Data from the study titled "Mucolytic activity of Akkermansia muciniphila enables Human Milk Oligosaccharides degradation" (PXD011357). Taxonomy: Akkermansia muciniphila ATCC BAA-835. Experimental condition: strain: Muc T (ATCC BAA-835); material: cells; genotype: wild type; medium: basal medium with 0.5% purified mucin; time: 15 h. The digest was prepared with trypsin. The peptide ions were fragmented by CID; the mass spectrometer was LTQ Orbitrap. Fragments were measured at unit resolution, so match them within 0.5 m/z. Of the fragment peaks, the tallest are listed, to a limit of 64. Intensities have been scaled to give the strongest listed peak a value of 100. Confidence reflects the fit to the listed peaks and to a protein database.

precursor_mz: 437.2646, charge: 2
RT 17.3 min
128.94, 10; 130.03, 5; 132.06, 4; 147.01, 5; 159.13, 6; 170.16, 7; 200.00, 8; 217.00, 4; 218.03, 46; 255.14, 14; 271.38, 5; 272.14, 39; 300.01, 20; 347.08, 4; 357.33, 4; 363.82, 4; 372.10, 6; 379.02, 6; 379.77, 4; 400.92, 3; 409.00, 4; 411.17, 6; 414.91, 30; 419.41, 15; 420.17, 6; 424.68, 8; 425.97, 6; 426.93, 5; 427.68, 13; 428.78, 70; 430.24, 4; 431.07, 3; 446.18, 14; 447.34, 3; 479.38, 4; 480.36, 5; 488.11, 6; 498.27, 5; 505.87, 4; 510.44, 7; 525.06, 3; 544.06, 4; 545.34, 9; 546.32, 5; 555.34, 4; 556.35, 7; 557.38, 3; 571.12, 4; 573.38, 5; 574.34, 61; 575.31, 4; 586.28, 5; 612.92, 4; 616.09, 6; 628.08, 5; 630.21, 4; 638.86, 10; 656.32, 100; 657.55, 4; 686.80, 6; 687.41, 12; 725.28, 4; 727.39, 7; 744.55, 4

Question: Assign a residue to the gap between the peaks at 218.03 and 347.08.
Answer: For a gap of 129.05, the match is glutamate (E), with residue mass 129.04.

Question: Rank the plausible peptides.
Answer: WIKVEAK, probability 0.99

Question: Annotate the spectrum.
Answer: {"656.32": "b5", "574.34": "y5", "218.03": "y2", "272.14": "a2", "300.01": "b2", "255.14": "b4-H2O^2+", "446.18": "y4", "687.41": "y6", "200.00": "y2-H2O", "727.39": "b6", "556.35": "y5-H2O", "411.17": "b3-NH3", "147.01": "y1", "575.31": "y5 13C", "347.08": "y3", "447.34": "y4 13C"}

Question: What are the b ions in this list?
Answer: b2, b5 and b6.

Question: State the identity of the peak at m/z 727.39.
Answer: Ion: b6. m/z: 727.39. Corresponds to the first 6 residues (WIKVEA), charge 1+.

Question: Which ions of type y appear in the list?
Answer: y1, y2, y3, y4, y5 and y6.